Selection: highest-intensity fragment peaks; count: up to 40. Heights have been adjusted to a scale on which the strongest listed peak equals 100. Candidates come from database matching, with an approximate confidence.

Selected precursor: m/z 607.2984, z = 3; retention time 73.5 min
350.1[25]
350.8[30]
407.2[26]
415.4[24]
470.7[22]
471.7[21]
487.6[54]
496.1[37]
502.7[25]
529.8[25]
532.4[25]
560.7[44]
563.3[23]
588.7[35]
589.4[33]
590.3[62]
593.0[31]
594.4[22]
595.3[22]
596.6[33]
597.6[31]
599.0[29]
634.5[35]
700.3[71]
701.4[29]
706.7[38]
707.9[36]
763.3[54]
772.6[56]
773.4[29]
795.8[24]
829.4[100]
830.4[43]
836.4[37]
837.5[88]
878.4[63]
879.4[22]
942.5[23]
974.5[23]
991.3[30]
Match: MVEQIVELDENLMEK (0.99)
Calculated monoisotopic mass: 1818.8743 Da
Mass error: -0.5 ppm
Share of listed intensity explained: 46%
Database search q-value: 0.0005
Source protein: Elongation factor G (fusA, A0A1M5ZRX4)
Location: 227-241
Organism: Butyrivibrio fibrisolvens
Residues whose order the peaks leave open: M1-V2, E3-V6, E10-L12, M13-E14
Fragment matches: y3 at 407.2, b7²⁺ at 415.4, y8²⁺ at 496.1, y9²⁺ at 560.7, b6 at 700.3, b6+i at 701.4, y6 at 763.3, y13²⁺ at 795.8, b7 at 829.4, b7+i at 830.4, b14²⁺ at 837.5, y7 at 878.4, y7+i at 879.4, b8 at 942.5, y8 at 991.3

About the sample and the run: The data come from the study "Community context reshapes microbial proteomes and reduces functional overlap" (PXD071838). Digestion protease: trypsin. Ions fragmented via CID. Fragment masses are of low resolution, good to about 0.5 m/z.